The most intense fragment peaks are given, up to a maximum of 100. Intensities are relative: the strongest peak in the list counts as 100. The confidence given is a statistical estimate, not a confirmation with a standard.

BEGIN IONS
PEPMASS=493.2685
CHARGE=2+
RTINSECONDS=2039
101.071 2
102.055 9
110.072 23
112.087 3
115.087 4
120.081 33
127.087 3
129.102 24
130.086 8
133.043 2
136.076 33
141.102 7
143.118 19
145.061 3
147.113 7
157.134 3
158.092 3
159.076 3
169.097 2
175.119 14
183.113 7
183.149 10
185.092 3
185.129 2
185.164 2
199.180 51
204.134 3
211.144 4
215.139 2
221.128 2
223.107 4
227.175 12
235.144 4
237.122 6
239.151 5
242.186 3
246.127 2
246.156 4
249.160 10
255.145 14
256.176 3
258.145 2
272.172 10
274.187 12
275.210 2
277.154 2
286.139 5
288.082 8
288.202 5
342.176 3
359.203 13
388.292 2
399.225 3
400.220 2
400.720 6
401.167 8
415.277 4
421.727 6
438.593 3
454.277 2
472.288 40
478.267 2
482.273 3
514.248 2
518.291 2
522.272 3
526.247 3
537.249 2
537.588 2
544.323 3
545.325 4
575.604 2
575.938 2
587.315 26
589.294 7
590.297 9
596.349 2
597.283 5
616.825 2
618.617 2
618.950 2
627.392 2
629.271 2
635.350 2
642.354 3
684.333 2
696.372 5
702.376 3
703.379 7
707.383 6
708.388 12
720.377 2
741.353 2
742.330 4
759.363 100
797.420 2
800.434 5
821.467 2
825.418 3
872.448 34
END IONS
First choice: ILD(+57.02)DLSPR
Certainty: 0.90
Other contenders: none found
Calculated monoisotopic mass: 984.5240 Da; Intensity explained: 46%; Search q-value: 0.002; Observed mass: 984.522 Da; Order taken from the database: none
Fragment assignments: 112.087 [immonium R-17] | 158.092 [y1-17] | 175.119 [y1] | 185.092 [internal-SP] | 199.180 [a2] | 227.175 [b2] | 255.145 [y2-17] | 258.145 [internal-LD(+57.02)-28] | 272.172 [y2] | 286.139 [internal-LD(+57.02)] | 288.082 [internal-D(+57.02)D] | 342.176 [y3-17] | 359.203 [y3] | 399.225 [b3] | 401.167 [internal-LD(+57.02)D] | 454.277 [y4-18] | 472.288 [y4] | 514.248 [b4] | 587.315 [y5] | 741.353 [y6-18] | 742.330 [y6-17] | 759.363 [y6] | 872.448 [y7]

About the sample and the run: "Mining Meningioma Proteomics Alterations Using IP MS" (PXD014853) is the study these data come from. Sample: Homo sapiens. Recorded for this sample: material: brain tumor tissue lysate; treatment: immunoprecipitation with anti-ANXA2 antibody; extract: ANXA2 immunoprecipitate, SDS-PAGE separated. Protein digestion was performed with trypsin. Fragmentation was carried out by HCD, with Q Exactive as the instrument.